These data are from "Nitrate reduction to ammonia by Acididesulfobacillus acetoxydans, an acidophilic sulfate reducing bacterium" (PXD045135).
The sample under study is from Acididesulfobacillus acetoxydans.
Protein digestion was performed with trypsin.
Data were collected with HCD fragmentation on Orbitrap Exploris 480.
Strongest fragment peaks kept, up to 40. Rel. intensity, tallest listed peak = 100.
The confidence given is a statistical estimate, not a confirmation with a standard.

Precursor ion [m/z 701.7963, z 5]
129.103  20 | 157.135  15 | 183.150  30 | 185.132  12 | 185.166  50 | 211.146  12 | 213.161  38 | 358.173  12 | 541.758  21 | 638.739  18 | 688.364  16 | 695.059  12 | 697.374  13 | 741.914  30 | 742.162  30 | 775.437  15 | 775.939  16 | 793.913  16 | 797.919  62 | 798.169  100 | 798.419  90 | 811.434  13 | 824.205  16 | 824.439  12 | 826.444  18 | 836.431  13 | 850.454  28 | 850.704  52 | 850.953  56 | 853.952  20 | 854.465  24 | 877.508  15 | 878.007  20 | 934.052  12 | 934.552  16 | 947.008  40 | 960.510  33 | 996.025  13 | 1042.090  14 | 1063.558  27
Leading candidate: VIVTEPGKWAQDVSQIDLTVSRDAKGQPVLVR
Posterior probability: 0.60
Neutral mass: 3503.945 Da
Matched peaks:
877.51 → y16++
934.05 → y17++
213.16 → b2
185.17 → a2
878.01 → y16++ M+1
934.55 → y17++ M+1